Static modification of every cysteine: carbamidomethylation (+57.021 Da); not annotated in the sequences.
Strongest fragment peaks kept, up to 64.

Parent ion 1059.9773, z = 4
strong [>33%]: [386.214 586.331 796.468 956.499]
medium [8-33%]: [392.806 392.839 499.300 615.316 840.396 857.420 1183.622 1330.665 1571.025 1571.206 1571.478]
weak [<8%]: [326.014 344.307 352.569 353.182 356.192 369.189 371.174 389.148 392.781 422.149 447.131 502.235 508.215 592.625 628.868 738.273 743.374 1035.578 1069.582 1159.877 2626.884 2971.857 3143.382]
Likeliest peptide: LMEQLQNPNAQNANTTECGNDSTNTCFNICPISLPNR
Probability: 90%
Could also be: -
Modified residues: only the fixed ones; Elemental formula: C171H274N54O64S4; Monoisotopic mass: 4235.8729 Da; Mass error: +1.7 ppm; Explained intensity: 71%; Stretches of unproven order: L1-Q4, P8-F27, P31-I32, P35-R37
Explained peaks: 796.47 (y7+), 956.50 (y8+), 386.21 (y3+), 586.33 (y5+), 499.30 (y4+), 1183.62 (y10+), 615.32 (b5+), 857.42 (b7+), 840.40 (b7-NH3+), 1069.58 (y9+), 502.24 (b4+), 743.37 (b6+), 389.15 (internal MEQ), 369.19 (y3-NH3+), 447.13 (internal CGND), 371.17 (internal ICP), 356.19 (internal LQN), 422.15 (internal CFN)

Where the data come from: The sample analysed here came from Schistosoma mansoni. Experimental condition: material: esophageal fragment; time: adult, 45 days after mouse infection. Peptides were produced with trypsin as the protease.